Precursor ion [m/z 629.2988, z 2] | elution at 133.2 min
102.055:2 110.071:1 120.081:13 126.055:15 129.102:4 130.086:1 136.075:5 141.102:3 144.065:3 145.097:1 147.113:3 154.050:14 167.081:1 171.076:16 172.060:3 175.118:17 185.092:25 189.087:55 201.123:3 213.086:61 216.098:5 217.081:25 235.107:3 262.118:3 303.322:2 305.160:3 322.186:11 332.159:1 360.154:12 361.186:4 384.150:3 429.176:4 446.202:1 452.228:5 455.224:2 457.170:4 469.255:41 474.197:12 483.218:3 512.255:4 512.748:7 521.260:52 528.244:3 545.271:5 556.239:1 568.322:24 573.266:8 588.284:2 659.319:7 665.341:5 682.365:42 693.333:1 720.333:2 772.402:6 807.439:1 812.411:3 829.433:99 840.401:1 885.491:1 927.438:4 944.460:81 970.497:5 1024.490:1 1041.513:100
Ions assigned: 175.118 [y1 +R] | 322.186 [y2 +F] | 469.255 [y3 +F] | 568.322 [y4 +V] | 682.365 [y5 +N] | 829.433 [y6 +F] | 944.460 [y7 +D] | 1041.513 [y8 +P] | 521.260 [y8^2] | 217.081 [b2 +SE] | 305.160 [y2-NH3] | 452.228 [y3-NH3] | 665.341 [y5-NH3] | 812.411 [y6-NH3] | 927.438 [y7-NH3] | 1024.490 [y8-NH3] | 512.255 [y8-H2O^2] | 512.748 [y8-NH3^2] | 189.087 [a2] | 185.092 [PD-CO internal] | 213.086 [PD internal] | 262.118 [FN internal] | 360.154 [PDF internal] | 361.186 [FNV internal] | 474.197 [PDFN internal] | 573.266 [PDFNV internal] | 720.333 [PDFNVF internal] | 102.055 [immonium E] | 120.081 [immonium F]
Possible peptides:
1. SEPDFNVFFR [99%]
PTMs: none
Mass error: +0.4 ppm
Intensity explained: 84%
Backbone bonds with an ion: 8 of 9
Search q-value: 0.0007

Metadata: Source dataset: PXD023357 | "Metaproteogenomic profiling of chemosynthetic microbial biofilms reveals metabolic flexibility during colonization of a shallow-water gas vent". Experimental condition: organism: microbial mat metagenome (Epsilon- and Gammaproteobacteria); material: filamentous microbial biofilm; setting: shallow-water marine gas vent, about 3 m depth; extract: total protein, Laemmli buffer and urea, in-gel trypsin digest; method: label-free nanoLC-MS/MS, C18, Q Exactive HF, data-dependent acquisition. Digestion was done with trypsin.